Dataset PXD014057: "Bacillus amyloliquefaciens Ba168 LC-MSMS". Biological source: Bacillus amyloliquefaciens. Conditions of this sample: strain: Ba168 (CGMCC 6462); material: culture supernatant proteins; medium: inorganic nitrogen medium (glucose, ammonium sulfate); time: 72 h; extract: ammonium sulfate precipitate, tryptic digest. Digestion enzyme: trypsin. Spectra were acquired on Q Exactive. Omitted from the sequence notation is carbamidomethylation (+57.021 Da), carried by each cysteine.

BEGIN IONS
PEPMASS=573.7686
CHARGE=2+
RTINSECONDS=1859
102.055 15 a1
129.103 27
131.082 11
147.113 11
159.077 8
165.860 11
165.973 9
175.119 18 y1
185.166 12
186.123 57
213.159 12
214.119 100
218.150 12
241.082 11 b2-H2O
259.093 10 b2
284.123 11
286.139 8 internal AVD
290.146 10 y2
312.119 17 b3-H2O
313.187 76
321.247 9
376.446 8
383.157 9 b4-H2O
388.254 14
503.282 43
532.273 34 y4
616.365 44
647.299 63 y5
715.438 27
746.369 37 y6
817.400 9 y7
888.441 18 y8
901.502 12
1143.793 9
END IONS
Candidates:
  EEAAVDIEDR (0.99)
Modifications: none | Theoretical neutral mass: 1145.5200 Da | Error: +2.3 ppm | Precursor neutral mass: 1145.523 Da